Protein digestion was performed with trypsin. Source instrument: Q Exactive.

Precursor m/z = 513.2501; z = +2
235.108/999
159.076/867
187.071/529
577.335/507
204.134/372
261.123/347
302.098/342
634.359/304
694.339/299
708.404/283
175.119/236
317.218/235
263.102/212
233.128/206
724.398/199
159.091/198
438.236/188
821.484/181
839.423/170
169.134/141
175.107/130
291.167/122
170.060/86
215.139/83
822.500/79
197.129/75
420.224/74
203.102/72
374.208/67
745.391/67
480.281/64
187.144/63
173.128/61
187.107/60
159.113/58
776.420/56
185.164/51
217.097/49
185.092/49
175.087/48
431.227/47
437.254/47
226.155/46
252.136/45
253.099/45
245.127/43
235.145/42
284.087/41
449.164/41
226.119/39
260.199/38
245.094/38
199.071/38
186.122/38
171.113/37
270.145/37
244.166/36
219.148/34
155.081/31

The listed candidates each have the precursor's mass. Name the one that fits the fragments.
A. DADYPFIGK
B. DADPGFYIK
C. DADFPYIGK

Option C: DADFPYIGK. b and y ions matched: 7 for A, 6 for B and 9 for C.

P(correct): 99%
Identified fragments: 159.076 -> a2; 186.122 -> y2-H2O; 187.071 -> b2; 187.107 -> y2-NH3; 204.134 -> y2; 284.087 -> b3-H2O; 302.098 -> b3; 317.218 -> y3; 374.208 -> int PYI; 431.227 -> int PYIG; 449.164 -> b4; 480.281 -> y4; 577.335 -> y5; 724.398 -> y6; 839.423 -> y7